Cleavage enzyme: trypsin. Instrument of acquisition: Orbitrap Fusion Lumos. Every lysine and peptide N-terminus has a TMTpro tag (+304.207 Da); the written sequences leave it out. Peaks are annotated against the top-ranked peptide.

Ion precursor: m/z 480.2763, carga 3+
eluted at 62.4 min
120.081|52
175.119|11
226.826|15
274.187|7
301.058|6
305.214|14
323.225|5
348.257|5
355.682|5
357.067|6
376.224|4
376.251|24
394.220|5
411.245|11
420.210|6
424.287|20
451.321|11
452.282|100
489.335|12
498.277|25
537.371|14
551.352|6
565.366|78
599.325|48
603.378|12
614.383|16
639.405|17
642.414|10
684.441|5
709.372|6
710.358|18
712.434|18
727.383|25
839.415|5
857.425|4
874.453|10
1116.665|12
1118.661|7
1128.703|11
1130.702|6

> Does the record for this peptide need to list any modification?
Negative.

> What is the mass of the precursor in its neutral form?
First m/z − 1.00728, then × 3: 1437.807 Da.

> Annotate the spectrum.
175.119 y1 +R | 274.187 y2 +V | 411.245 y3 +H | 498.277 y4 +S | 599.325 y5 +T | 727.383 y6 +Q | 874.453 y7 +F | 452.282 b1 +F | 565.366 b2 +I | 712.434 b3 +F | 394.220 y3-17 | 709.372 y6-18 | 710.358 y6-17 | 355.682 y6-17^2 | 857.425 y7-17 | 424.287 a1 | 537.371 a2 | 684.441 a3 | 120.081 imm. F | 305.214 whole tag

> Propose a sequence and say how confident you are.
{"FIFQTSHVR": "secure, 99%"}